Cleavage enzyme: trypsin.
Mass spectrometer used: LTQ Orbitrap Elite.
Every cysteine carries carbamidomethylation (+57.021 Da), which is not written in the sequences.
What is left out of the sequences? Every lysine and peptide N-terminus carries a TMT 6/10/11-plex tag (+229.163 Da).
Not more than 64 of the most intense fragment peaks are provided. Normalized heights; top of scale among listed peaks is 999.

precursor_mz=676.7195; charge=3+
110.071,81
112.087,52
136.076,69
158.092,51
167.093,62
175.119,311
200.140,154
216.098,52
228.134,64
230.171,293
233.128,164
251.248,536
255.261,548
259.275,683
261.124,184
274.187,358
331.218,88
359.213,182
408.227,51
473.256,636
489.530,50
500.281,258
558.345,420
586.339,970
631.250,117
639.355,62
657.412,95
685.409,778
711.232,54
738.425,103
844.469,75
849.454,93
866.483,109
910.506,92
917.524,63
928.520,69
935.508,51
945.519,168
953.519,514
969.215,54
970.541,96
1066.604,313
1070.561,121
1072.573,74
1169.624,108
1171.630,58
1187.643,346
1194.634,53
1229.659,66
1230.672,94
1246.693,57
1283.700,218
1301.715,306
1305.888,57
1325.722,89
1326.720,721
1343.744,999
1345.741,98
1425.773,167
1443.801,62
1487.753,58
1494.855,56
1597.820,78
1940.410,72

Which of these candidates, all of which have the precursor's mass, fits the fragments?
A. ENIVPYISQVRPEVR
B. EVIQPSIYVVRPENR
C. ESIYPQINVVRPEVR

Option A: ENIVPYISQVRPEVR.

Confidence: confident
Fragment assignments: Imm-R-NH3 112.087, Imm-Y 136.076, y1-NH3 158.092, y1 175.119, int. NI-CO 200.140, int. SQ 216.098, int. NI 228.134, tag ion 230.171, int. PY-CO 233.128, int. PY 261.124, y2 274.187, a1 331.218, b1 359.213, b2 473.256, y4 500.281, a3 558.345, b3 586.339, y5-NH3 639.355, a4 657.412, b4 685.409, y6-NH3 738.425, y7-NH3 866.483, a6 917.524, b6 945.519, y8-NH3 953.519, y8 970.541, y9-NH3 1066.604, y10-NH3 1229.659, y10-NH3 13C 1230.672, y10 1246.693, y11-H2O 1325.722, y11-NH3 1326.720, y11 1343.744, y12-NH3 1425.773